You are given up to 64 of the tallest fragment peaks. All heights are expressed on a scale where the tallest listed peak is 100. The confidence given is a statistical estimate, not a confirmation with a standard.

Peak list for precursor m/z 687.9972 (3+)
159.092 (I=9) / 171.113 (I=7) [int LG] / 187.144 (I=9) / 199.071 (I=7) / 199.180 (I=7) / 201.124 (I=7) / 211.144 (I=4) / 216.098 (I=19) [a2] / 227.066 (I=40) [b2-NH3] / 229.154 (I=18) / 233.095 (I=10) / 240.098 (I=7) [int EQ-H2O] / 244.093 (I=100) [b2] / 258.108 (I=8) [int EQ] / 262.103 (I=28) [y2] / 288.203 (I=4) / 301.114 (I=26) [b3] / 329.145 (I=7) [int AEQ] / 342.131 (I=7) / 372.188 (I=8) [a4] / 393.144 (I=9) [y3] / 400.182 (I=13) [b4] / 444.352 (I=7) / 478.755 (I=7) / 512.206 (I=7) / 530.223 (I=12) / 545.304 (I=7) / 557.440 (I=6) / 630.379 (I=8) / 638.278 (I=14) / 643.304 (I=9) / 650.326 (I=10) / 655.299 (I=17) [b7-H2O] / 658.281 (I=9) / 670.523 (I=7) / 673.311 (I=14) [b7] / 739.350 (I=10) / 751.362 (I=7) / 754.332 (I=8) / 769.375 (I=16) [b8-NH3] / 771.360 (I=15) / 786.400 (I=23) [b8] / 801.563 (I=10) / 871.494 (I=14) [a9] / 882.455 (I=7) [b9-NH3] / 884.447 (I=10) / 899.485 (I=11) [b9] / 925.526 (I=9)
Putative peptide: NEGVSSVLLGASNAEQLMEN [probable]
PTMs: none; Elemental formula: C84H140N24O34S; Precursor mass error: +0.6 ppm; Matched intensity: 60%; Protein: Voltage-gated potassium channel subunit beta-2 (Kcnab2, P62482); Protein positions: 314-333; Protein's organism: Mus musculus; Measured neutral mass: 2060.970 Da

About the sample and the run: Source organism: Mus musculus. Recorded for this sample: material: brain. enzyme=trypsin. MS used: Q Exactive.